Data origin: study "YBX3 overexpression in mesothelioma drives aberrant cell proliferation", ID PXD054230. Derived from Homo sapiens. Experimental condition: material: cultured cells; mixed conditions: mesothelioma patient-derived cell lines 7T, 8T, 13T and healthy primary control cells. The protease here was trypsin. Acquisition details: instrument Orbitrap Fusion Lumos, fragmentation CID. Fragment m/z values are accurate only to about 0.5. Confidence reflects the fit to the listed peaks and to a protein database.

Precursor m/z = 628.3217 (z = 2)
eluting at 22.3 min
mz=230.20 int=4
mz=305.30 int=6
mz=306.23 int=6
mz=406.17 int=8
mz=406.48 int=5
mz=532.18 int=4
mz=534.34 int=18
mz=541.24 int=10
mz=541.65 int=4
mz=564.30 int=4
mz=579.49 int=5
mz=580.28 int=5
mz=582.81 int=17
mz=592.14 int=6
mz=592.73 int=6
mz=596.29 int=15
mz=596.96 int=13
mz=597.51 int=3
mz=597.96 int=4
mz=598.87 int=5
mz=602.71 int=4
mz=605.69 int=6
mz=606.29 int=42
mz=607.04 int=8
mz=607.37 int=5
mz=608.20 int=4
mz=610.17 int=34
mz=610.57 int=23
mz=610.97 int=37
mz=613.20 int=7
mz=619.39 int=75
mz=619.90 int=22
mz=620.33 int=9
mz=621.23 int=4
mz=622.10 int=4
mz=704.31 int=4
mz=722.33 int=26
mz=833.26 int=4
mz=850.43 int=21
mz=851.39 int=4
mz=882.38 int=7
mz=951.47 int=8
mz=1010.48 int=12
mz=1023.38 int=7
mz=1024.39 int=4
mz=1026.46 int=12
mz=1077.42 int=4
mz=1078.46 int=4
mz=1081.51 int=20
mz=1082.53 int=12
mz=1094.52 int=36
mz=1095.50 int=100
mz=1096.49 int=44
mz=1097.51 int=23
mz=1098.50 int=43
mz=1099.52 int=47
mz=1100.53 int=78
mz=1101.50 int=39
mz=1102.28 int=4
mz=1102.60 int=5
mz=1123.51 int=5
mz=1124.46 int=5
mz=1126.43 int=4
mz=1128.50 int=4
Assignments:
- 406.17: b1
- 534.34: b2 or y4
- 619.39: parent-H2O^2
- 722.33: y6
- 833.26: y7-NH3
- 850.43: y7
- 851.39: y7 isotope
- 882.38: b5
- 1010.48: b6
- 1081.51: b7
- 1082.53: b7 isotope
Proposed sequence: [+304.2071]-TQSTC[+57.0215]QAR
How sure: 0.99
Modified residues: a TMTpro tag on the N-terminus and carbamidomethylation on C5; Calculated mass: 1254.6311 Da; Precursor mass error: -1.8 ppm; Intensity explained: 20%; Cleavages seen: 5 of 7; Source protein: Tyrosine-protein phosphatase non-receptor type 23 (PTPN23, Q9H3S7); Position in protein: 693-700; Protein's organism: Homo sapiens; Order taken from the database: S3-C5